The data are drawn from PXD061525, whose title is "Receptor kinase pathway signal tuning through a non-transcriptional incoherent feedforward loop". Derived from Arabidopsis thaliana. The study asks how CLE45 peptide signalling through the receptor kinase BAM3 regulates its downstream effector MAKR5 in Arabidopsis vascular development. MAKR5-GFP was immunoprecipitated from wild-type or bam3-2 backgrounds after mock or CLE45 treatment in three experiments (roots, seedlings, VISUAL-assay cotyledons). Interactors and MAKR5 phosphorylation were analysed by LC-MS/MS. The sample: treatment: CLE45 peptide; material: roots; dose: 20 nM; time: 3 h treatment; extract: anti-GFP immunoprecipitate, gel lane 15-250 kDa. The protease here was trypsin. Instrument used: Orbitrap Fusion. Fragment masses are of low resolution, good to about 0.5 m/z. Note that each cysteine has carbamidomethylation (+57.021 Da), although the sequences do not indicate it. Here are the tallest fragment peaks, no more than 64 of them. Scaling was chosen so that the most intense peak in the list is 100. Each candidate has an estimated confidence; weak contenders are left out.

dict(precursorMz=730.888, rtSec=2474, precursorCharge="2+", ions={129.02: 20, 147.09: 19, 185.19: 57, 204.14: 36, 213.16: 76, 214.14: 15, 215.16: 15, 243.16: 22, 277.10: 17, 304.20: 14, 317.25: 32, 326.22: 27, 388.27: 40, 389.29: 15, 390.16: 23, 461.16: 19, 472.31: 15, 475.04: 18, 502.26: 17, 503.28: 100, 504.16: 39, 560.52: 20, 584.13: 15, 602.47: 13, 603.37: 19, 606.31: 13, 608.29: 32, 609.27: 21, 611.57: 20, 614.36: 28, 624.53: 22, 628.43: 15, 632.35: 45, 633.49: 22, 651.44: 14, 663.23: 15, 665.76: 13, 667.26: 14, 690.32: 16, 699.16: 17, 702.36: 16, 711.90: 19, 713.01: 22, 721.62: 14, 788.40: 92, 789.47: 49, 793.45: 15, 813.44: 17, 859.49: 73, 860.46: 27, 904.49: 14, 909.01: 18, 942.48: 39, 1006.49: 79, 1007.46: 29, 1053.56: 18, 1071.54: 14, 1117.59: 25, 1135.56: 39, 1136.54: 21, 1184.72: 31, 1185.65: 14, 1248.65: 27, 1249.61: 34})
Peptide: GADSSALLRSNLEK
Match confidence: 0.90
Modifications: none; Calculated mass: 1459.7631 Da; Backbone bonds with an ion: 5 of 13; Residues whose order the peaks leave open: D3-L7, L8-S10, N11-E13
Identified fragments: 147.09 (y1), 503.28 (y4), 859.49 (y7), 702.36 (y13 2+), 129.02 (b2), 602.47 (b7), 390.16 (a5), 461.16 (a6), 504.16 (y4 isotope), 860.46 (y7 isotope)